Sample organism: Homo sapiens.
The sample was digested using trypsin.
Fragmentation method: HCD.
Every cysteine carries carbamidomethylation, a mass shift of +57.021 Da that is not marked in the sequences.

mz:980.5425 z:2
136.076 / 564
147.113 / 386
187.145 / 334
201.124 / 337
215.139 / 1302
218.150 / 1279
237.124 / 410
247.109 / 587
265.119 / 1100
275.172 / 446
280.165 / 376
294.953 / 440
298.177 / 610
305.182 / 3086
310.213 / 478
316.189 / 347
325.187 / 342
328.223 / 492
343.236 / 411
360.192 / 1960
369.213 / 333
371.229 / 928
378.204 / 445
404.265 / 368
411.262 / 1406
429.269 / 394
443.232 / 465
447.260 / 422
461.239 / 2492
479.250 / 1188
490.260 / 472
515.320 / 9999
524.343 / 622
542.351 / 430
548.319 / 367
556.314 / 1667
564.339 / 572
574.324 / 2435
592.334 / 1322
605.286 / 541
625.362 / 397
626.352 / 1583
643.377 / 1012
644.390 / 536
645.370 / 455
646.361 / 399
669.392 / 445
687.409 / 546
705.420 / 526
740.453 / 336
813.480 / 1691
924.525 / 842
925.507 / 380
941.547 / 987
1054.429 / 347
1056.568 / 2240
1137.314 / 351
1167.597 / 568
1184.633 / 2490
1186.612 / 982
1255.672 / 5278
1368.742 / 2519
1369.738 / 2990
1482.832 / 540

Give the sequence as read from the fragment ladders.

For the precursor at m/z 980.5425 in charge state 2+, the neutral mass is 1959.070 Da.

y series, C-terminal end first, starting from the mass of water plus a proton (19.018):
y1 147.113: +128.095 = K
y2 218.150: +71.037 = A
y3 305.182: +87.032 = S
y5 515.320: +210.138 = tentatively L/I + P, order unknown
y6 643.377: +128.057 = Q
y8 813.480: +170.103 = tentatively A + V, or G + L/I, order unknown
y9 941.547: +128.067 = Q
y10 1056.568: +115.021 = D
y11 1184.633: +128.065 = Q
y12 1255.672: +71.039 = A
y13 1368.742: +113.070 = L/I
From the final y ion to the full peptide (MH+): 591.34 = residues not identified by this step

Start at 1.007 (a proton) and follow the b series from the N-terminus:
b2 265.119: +264.112 = tentatively T + Y, order unknown
b3 378.204: +113.085 = L/I
b4 479.250: +101.046 = T
b5 592.334: +113.084 = L/I
b6 705.420: +113.086 = L/I

These steps get as far as [264.112]LTLLAQDQ[170.103]Q[210.138]SAK, leaving the gaps open. L is written for L/I.

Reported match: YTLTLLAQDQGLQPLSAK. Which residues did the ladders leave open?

264.112 = YT (calculated 264.111)
170.103 = GL (calculated 170.106)
210.138 = PL (calculated 210.137)
The peptide's calculated mass is 1959.068 Da.

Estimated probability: 0.99
Fragment annotation: Y immonium (136.076), y1+ (147.113), internal-TL-CO (187.145), y2-NH3+ (201.124), internal-TL (215.139), y2+ (218.150), a2+ (237.124), b2-H2O+ (247.109), b2+ (265.119), internal-PLS-H2O (280.165), internal-PLS (298.177), y3+ (305.182), internal-LTL-H2O (310.213), internal-TLT (316.189), internal-LTL (328.223), b3-H2O+ (360.192), internal-PLSA (369.213), b3+ (378.204), internal-TLTL (429.269), b4-H2O+ (461.239), b4+ (479.250), y5+ (515.320), a5+ (564.339), b5-H2O+ (574.324), b5+ (592.334), y6-H2O+ (625.362), y6-NH3+ (626.352), y6+ (643.377), b6-H2O+ (687.409), b6+ (705.420), y8+ (813.480), y9-NH3+ (924.525), y9+ (941.547), y10+ (1056.568), y11-NH3+ (1167.597), y11+ (1184.633), b11-H2O+ (1186.612), y12+ (1255.672), y13+ (1368.742), y13+ isotope (1369.738)